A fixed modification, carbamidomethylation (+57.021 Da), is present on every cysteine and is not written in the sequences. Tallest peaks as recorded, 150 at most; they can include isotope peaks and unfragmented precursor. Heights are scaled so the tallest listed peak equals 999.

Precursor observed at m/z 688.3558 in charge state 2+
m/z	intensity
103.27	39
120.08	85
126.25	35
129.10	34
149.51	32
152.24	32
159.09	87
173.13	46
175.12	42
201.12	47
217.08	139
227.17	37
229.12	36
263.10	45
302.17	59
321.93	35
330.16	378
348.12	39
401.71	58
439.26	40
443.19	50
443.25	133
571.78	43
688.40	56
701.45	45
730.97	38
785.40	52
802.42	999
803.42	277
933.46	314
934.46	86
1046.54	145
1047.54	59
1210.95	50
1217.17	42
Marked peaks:
175.12 → y1
802.42 → y7
401.71 → y7 2+
933.46 → y8
1046.54 → y9
217.08 → b2
330.16 → b3
443.25 → b4
785.40 → y7-NH3
302.17 → a3
201.12 → DI-CO internal
227.17 → IL internal
229.12 → DI internal
803.42 → y7 isotope
934.46 → y8 isotope
1047.54 → y9 isotope
Candidate: TDILMPLANTMR
Match probability: 90%
PTMs: none | Calculated monoisotopic mass: 1374.6999 Da | Matched intensity: 77% | Observed mass: 1374.697 Da | Order not fixed by the main ion series: T1-D2, P6-M11

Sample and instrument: The sample was obtained from Actinia fragacea. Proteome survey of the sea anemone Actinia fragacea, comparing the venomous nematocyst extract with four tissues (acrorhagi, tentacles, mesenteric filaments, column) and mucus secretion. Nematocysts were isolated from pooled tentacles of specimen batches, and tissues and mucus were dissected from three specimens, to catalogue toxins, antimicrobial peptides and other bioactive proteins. Recorded for this sample: extract: SDT buffer protein extract, trypsin digest. Peptides were generated by digestion with trypsin. Measurements were performed with Q Exactive HF as the instrument.